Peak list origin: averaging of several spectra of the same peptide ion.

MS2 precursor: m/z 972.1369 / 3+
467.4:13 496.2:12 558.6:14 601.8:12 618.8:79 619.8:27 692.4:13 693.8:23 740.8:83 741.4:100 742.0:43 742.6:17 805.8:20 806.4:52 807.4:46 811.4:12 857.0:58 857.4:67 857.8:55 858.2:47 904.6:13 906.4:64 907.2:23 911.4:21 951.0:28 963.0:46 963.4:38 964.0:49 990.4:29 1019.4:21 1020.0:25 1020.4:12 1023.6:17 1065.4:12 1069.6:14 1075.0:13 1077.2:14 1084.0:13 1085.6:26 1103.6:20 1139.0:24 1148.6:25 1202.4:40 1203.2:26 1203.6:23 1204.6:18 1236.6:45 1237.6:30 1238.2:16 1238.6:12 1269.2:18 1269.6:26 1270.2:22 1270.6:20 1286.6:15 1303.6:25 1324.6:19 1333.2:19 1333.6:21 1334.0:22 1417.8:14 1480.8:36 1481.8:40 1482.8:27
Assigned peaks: y7 911.4; y10 1236.6; y10++ 618.8; y11++ 692.4; y12 1480.8; y12++ 740.8; y13++ 806.4; y14++ 857.4; y15++ 906.4; y16++ 963.0; y17++ 1020.0; y18++ 1084.0; y21++ 1269.6; y22++ 1334.0; b8 990.4; b9 1103.6; b10 1202.4; b11 1303.6; b11-NH3 1286.6; y10 isotope 1237.6; y12 isotope 1481.8
Best hit: TM(+15.99)EDQQQLLVTMPFPVEEEHILDR (99%)
Mods: oxidation on M2; Elemental formula: C126H200N32O43S2; Cleavages seen: 12 of 23; Residues whose order the peaks leave open: T1-M2, D4-Q6, P15-E17, E18-R24

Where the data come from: Sample: Danio rerio. Precursors were fragmented using CID. Fragment tolerance: 0.5 m/z.